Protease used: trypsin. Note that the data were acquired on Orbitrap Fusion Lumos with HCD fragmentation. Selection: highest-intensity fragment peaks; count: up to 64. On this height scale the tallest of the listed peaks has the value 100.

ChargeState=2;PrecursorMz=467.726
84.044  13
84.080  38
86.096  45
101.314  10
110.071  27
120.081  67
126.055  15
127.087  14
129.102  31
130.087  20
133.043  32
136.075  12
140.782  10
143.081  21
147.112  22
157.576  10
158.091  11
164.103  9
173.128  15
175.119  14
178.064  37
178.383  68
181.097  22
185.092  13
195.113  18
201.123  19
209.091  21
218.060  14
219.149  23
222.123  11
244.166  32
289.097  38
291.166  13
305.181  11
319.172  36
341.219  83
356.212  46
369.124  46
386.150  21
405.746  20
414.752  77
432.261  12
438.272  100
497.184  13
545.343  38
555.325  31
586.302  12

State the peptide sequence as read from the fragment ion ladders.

A neutral mass of 933.437 Da follows from the precursor at m/z 467.726 with charge 2+.

The y series goes from the C-terminus, and its starting value is water plus a proton (19.018):
y1 147.112: +128.094 = K
y2 244.166: +97.054 = P
y3 341.219: +97.053 = P
y4 438.272: +97.053 = P
Step from the final y ion to the whole peptide (MH+): 496.17 = a stretch that the mass alone does not identify

b series, N-terminal end first, starting from the mass of a proton (1.007):
b2 209.091: +208.084 = a gap, perhaps A + H
b3 369.124: +160.033 = C(+57.02)
b4 497.184: +128.060 = Q

Putting the steps together: {208.084}C[+57.0215]QPPPK. This is not a full sequence.

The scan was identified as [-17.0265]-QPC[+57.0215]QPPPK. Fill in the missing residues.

208.084 Da is [-17.0265]-QP, whose residues add up to 208.085.
The whole peptide comes to 933.438 Da, against 933.437 measured.

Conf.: 99%
Ions assigned: 438.272: y4, 341.219: y3, 369.124: b3, 84.080: imm(K-NH3), 133.043: imm(C(cam)), 244.166: y2, 129.102: y1-H2O, 181.097: a2, 147.112: y1, 209.091: b2, 386.150: internal-PC[+57.0215]Q, 130.087: y1-NH3, 84.044: a1, 497.184: b4